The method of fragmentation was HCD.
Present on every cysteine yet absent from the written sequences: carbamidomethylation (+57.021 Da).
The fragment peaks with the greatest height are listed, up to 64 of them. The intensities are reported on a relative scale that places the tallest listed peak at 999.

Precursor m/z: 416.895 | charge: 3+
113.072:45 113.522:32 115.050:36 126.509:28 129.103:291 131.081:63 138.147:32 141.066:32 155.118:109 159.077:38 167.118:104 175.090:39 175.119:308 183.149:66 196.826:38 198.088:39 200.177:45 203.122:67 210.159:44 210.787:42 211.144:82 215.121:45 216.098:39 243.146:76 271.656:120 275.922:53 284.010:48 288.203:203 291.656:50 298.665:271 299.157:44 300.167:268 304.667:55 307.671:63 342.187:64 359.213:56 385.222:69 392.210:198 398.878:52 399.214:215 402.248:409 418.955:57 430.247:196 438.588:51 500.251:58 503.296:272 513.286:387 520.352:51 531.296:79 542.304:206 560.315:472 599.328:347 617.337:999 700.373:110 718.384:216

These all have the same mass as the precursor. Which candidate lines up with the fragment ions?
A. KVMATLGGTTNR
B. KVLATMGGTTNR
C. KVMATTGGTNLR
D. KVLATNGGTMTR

Answer: C

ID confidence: confident, 99%
Fragment assignments:
* 115.050 = int. GG
* 131.081 = int. TG-CO
* 141.066 = int. TG-H2O
* 159.077 = int. TG
* 175.119 = y1
* 198.088 = int. TN-H2O
* 200.177 = a2
* 210.159 = b2-H2O
* 211.144 = b2-NH3
* 216.098 = int. TN
* 243.146 = y4-H2O++
* 271.656 = y5-H2O++
* 288.203 = y2
* 300.167 = y6-H2O++
* 307.671 = b6-H2O++
* 342.187 = b3-NH3
* 359.213 = b3
* 385.222 = y3-NH3
* 402.248 = y3
* 430.247 = b4
* 503.296 = y4
* 513.286 = b5-H2O
* 531.296 = b5
* 542.304 = y5-H2O
* 560.315 = y5
* 599.328 = y6-H2O
* 617.337 = y6
* 700.373 = y7-H2O
* 718.384 = y7